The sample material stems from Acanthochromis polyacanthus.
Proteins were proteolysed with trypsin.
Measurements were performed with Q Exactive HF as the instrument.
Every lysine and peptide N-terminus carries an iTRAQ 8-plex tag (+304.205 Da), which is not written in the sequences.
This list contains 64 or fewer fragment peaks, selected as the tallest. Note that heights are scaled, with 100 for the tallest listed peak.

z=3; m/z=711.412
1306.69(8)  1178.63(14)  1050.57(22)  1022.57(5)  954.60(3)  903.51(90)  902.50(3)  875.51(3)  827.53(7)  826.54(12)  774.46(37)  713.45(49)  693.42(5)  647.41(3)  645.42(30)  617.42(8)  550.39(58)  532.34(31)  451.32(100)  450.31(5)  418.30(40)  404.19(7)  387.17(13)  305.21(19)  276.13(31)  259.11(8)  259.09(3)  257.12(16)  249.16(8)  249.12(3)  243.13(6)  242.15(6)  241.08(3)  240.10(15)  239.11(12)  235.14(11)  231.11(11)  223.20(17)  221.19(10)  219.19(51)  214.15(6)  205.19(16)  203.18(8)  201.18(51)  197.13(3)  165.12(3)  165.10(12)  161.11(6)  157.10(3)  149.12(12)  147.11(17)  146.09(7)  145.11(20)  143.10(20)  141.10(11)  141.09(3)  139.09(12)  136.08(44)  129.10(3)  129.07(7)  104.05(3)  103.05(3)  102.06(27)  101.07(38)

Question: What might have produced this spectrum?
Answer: LNLEEFQQLYVK
Match confidence: very high, 99%

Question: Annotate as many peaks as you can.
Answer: 101.07: imm. Q, 102.06: imm. E, 136.08: imm. Y, 214.15: int QL-CO, 242.15: int QL, 243.13: int LE, 257.12: int QQ, 276.13: int FQ, 305.21: whole tag, 404.19: int FQQ, 418.30: b1, 451.32: y1, 532.34: b2, 550.39: y2, 617.42: a3, 645.42: b3, 713.45: y3, 774.46: b4, 826.54: y4, 875.51: a5, 903.51: b5, 1022.57: a6, 1050.57: b6, 1178.63: b7, 1306.69: b8

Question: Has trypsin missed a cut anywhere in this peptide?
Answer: Zero.